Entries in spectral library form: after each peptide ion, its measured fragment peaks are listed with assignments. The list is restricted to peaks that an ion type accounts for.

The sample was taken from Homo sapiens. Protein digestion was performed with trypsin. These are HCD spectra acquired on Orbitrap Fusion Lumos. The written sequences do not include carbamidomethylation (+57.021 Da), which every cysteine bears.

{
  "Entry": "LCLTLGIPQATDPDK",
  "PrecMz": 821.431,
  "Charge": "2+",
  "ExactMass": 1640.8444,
  "peak_mz": [129.102, 130.086, 133.043, 147.113, 246.128, 274.122, 357.160, 359.194, 375.172, 387.204, 470.244, 513.232, 575.267, 628.342, 646.308, 854.401, 871.415, 1041.516, 1154.604, 1255.645],
  "abundance": [29, 12, 24, 30, 21, 63, 10, 37, 10, 11, 12, 50, 11, 15, 9, 10, 100, 35, 16, 15],
  "annotation": ["y1-H2O", "y1-NH3", "imm C(cam)", "y1", "a2", "b2", "int(CLT-H2O)", "y3", "int(CLT)", "b3", "b4-H2O", "int(PQATD)", "y5", "y12++", "y6", "y8-NH3", "y8", "y10", "y11", "y12"]
}
Assignment confidence: almost certain